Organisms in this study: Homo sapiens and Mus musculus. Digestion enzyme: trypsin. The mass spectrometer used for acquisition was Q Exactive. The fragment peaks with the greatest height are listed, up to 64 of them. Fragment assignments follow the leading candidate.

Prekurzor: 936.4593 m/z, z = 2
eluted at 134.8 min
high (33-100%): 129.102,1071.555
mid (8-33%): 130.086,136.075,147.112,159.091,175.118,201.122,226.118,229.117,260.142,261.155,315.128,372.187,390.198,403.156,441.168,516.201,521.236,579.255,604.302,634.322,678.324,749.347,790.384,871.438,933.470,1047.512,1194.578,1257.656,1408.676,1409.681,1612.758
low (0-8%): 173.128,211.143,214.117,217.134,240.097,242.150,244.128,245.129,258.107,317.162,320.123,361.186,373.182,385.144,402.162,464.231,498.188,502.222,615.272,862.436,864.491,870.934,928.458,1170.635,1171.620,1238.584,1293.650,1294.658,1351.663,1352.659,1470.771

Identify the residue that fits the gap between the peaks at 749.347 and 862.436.
Delta = 113.089; match: leucine or isoleucine (L/I) (residue mass 113.084).

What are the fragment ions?
y1 +K (147.112) | y2 +N (261.155) | y3 +E (390.198) | y4 +M (521.236) | y5 +L (634.322) | y6 +D (749.347) | y7 +L (862.436) | y8 +A (933.470) | y9 +N (1047.512) | y10 +F (1194.578) | y11 +V (1293.650) | y12 +D (1408.676) | y14 +GF (1612.758) | y15++ +K (870.934) | b2 +MK (260.142) | b3 +G (317.162) | b4 +F (464.231) | b5 +D (579.255) | b6 +V (678.324) | b11 (1238.584) | b12 +L (1351.663) | y1-H2O (129.102) | y1-NH3 (130.086) | y2-NH3 (244.128) | y3-H2O (372.187) | internal GFD (320.123) | internal VFN (361.186) | y15++ iso1 (871.438) | y11 iso1 (1294.658) | b12 iso1 (1352.659) | y12 iso1 (1409.681)

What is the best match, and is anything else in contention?
  MKGFDVFNALDLMENK (confident, 99%)

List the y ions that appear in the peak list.
y1, y2, y3, y4, y5, y6, y7, y8, y9, y10, y11, y12, y14 and y15.

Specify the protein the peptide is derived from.
Glycylpeptide N-tetradecanoyltransferase 1 (NMT1, P30419, Homo sapiens), residues 444 to 459 (other genes whose proteins hold it: 1).